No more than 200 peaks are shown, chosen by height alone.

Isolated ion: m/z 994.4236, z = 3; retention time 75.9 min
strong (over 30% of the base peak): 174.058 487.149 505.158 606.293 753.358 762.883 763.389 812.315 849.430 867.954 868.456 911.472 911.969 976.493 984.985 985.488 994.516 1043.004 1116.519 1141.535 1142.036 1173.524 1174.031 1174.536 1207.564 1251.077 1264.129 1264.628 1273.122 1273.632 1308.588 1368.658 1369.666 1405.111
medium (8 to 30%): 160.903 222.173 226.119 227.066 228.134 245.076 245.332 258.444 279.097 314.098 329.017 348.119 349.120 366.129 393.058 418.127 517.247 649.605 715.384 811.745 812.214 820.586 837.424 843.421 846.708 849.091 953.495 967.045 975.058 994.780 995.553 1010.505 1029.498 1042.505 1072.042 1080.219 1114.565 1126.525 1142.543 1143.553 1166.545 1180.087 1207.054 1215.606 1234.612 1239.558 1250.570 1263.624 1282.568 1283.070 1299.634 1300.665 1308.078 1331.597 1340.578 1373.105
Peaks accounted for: 606.29 y5; 753.36 y6 +F; 1029.50 y8 +YL; 1143.55 y9 +N; 1368.66 y11 +PQ; 762.88 y12^2 +R; 867.95 y14^2 +PL; 911.47 y15^2 +S; 984.99 y16^2 +M(+15.99); 1042.51 y17^2 +D; 1173.52 y19^2 +DM(+15.99); 1282.57 y21^2 +SM; 174.06 b1 +(+42.01)-M; 418.13 b3 +ED; 505.16 b4 +S; 1126.53 y9-NH3; 1010.51 y17-CH4SO^2; 1141.54 y19-CH4SO^2; 1250.57 y21-CH4SO^2; 487.15 b4-H2O; 763.39 y12^2 M+1; 868.46 y14^2 M+1; 911.97 y15^2 M+1; 985.49 y16^2 M+1; 1142.04 y19-CH4SO^2 M+1; 1142.54 y19-CH4SO^2 M+2; 1174.03 y19^2 M+1; 1174.54 y19^2 M+2; 1251.08 y21-CH4SO^2 M+1; 1283.07 y21^2 M+1; 1369.67 y11 M+1
Proposed sequence: (+42.01)-MEDSMDM(+15.99)DM(+15.99)SPLRPQNYLFGC(+57.02)ELK
Conf.: fairly high
Elemental formula: C124H193N31O44S5; Calculated mass: 2980.2421 Da; Precursor mass error: +2.3 ppm; Cleavages seen: 14 of 23; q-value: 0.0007; Protein: Nucleophosmin (NPM1, P06748); Organism: Homo sapiens; Neutral mass: 2980.249 Da; Residues the ladder does not order: E2-D3, D6-M7, P11-L12, P14-Q15, Y17-L18, G20-K24

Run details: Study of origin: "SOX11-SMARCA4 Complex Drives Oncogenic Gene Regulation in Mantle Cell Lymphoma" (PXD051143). The sample was obtained from Homo sapiens. Proteins were digested with trypsin. Fragmentation was carried out by HCD, with Orbitrap Fusion Lumos as the instrument.